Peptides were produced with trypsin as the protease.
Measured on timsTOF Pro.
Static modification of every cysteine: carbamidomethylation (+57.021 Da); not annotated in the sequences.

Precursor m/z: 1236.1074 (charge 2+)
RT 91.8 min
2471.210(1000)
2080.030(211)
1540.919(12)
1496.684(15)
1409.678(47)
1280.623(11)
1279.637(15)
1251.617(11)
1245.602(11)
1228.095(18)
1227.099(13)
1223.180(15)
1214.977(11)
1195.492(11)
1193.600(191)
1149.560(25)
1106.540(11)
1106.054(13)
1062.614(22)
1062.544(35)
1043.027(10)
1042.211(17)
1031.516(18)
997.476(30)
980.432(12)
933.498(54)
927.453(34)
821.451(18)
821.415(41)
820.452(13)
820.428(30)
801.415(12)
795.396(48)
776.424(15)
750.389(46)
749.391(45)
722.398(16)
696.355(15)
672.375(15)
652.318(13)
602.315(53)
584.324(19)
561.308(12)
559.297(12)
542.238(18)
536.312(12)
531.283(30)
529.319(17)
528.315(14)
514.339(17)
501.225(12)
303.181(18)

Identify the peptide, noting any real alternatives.
VYEPLFAIESEPVAMTYDIQR
Match confidence: 99%
Alternative assignments: -

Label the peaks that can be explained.
mz,ion
2471.21,precursor
2080.03,y(18)
1193.60,y(10)
933.50,b(8)
602.32,b(5)
795.40,y(6)
1409.68,y(12)
749.39,b(6)
1062.54,b(9)
997.48,y(8)
531.28,y(4)
820.43,b(7)
1149.56,b(10)
303.18,y(2)
1031.52,y(18)-H2O++
1227.10,precursor-H2O++
980.43,y(8)-NH3

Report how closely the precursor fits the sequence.
That is an error of -3.5 ppm, since the calculated m/z is 1236.1118.

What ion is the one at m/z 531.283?
At m/z 531.283: y(4), corresponding to the last 4 residues (DIQR), charge 1+.

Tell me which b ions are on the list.
b5, b6, b7, b8, b9 and b10.